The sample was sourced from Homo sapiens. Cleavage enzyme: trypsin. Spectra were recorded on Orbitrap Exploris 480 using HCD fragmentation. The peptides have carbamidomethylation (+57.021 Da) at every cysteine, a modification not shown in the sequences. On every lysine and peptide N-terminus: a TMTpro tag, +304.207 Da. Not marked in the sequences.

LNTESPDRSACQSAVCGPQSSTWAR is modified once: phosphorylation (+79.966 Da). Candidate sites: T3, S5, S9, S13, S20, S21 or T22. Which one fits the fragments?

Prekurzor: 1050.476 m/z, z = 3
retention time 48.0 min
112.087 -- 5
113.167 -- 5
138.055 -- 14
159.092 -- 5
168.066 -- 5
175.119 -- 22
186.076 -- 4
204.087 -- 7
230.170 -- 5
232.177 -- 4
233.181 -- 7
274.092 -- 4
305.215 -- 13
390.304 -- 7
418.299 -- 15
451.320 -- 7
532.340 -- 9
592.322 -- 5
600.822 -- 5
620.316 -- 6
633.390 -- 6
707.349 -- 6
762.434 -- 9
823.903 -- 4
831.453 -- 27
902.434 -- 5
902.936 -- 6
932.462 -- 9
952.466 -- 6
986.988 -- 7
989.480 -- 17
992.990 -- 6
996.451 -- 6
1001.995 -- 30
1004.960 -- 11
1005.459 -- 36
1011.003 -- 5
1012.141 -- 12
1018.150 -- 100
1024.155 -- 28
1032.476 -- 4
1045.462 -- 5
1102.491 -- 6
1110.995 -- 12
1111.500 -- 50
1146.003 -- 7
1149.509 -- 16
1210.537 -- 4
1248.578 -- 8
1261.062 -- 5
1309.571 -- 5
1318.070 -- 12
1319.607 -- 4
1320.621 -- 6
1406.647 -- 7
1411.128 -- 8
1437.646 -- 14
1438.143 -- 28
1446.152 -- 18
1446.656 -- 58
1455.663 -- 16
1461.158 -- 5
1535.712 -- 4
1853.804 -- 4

The modification is located at S5, i.e. LNTES[+79.9663]PDRSACQSAVCGPQSSTWAR. A modification at S5 accounts for b3 at 633.390 and b4 at 762.434, whereas one at T3 does not. The modification must be on S5, not on S9, to fit y18^2 at 1004.960 and y20^2 at 1110.995. S5 fits y18^2 at 1004.960, y20^2 at 1110.995 and y13 at 1406.647; the alternative, S13, fails to.

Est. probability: 0.99
Peak annotations:
175.119	y1
620.316	y5
707.349	y6
932.462	y8
989.480	y9
1149.509	y10
1248.578	y11
1319.607	y12
1406.647	y13
1004.960	y18^2
1110.995	y20^2
418.299	b1
532.340	b2
633.390	b3
762.434	b4
996.451	y18-17^2
1102.491	y20-17^2
831.453	b5-98
902.434	b14-98^2
390.304	a1
112.087	R-17 immonium
159.092	W immonium
305.215	intact tag
902.936	b14-98^2 iso1
1320.621	y12 iso1